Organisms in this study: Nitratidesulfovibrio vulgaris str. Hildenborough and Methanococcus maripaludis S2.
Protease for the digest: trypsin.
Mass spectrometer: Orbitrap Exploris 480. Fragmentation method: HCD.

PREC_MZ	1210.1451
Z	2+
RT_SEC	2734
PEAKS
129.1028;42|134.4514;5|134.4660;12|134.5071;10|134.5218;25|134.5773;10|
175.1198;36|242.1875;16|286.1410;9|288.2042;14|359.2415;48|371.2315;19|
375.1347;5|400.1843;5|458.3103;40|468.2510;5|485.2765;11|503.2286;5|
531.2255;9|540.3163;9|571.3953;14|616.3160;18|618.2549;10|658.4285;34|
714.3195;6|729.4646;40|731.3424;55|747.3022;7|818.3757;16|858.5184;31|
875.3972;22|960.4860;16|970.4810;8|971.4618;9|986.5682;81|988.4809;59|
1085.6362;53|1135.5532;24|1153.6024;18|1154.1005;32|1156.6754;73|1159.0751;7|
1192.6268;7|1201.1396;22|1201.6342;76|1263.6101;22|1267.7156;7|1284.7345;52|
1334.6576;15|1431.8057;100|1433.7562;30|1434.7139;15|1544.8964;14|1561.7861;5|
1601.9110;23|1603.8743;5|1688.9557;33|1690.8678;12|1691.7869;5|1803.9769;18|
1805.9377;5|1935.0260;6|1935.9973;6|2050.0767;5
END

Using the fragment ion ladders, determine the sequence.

A neutral mass of 2418.276 Da follows from the precursor at m/z 1210.1451 with charge 2+.

The y-ion series, read from the C-terminus, with a start of 19.018 (water plus a proton):
y1 175.1198: +156.1020 = R
y2 288.2042: +113.0844 = L/I
y3 359.2415: +71.0373 = A
y4 458.3103: +99.0688 = V
y5 571.3953: +113.0850 = L/I
y6 658.4285: +87.0332 = S
y7 729.4646: +71.0361 = A
y9 986.5682: +257.1036 = a gap consistent with A + W, or E + Q
y10 1085.6362: +99.0680 = V
y11 1156.6754: +71.0392 = A
y12 1284.7345: +128.0591 = Q
y13 1431.8057: +147.0712 = F
y14 1544.8964: +113.0907 = L/I
y15 1601.9110: +57.0146 = G
y16 1688.9557: +87.0447 = S
y17 1803.9769: +115.0212 = D
y18 1935.0260: +131.0491 = M
Going from the last y ion to the whole peptide (MH+): 484.26 = a gap of unknown composition

b-ion ladder, read starting at the N-terminus, from a single proton (1.007):
b2 242.1875: +241.1802 = a gap consistent with K + L/I
b3 371.2315: +129.0440 = E
b4 485.2765: +114.0450 = N
b5 616.3160: +131.0395 = M
b6 731.3424: +115.0264 = D
b7 818.3757: +87.0333 = S
b8 875.3972: +57.0215 = G
b9 988.4809: +113.0837 = L/I
b10 1135.5532: +147.0723 = F
b11 1263.6101: +128.0569 = Q
b12 1334.6576: +71.0475 = A
b14 1561.7861: +227.1285 = a gap consistent with A + R, or L/I + N, or Q + V

The complement of y 986.5682 lies 128.06 from b 1561.7861: Q
The complement of y 729.4646 lies 129.04 from b 1561.7861: E

These singly charged ions give only part of the sequence: [241.1802 Da]ENMDSGLFQAVQEASLVALR. Read L as L or I.

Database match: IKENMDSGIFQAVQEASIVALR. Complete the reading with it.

241.1802 Da is IK, whose residues add up to 241.179.
Whole peptide: calculated 2418.258 Da, measured 2418.276.

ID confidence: firm
Peak annotations: [(175.1198, "y1"), (242.1875, "b2"), (288.2042, "y2"), (359.2415, "y3"), (371.2315, "b3"), (375.1347, "internal ENM"), (458.3103, "y4"), (468.2510, "b4-NH3"), (485.2765, "b4"), (503.2286, "internal KENM"), (571.3953, "y5"), (616.3160, "b5"), (658.4285, "y6"), (714.3195, "b6-NH3"), (729.4646, "y7"), (731.3424, "b6"), (818.3757, "b7"), (875.3972, "b8"), (960.4860, "a9"), (970.4810, "b9-H2O"), (971.4618, "b9-NH3"), (986.5682, "y9"), (988.4809, "b9"), (1085.6362, "y10"), (1135.5532, "b10"), (1153.6024, "y21++"), (1154.1005, "y21++ 13C"), (1156.6754, "y11"), (1201.1396, "parent-H2O++"), (1201.6342, "parent-NH3++"), (1263.6101, "b11"), (1267.7156, "y12-NH3"), (1284.7345, "y12"), (1334.6576, "b12"), (1431.8057, "y13"), (1544.8964, "y14"), (1561.7861, "b14"), (1601.9110, "y15"), (1688.9557, "y16"), (1803.9769, "y17"), (1935.0260, "y18")]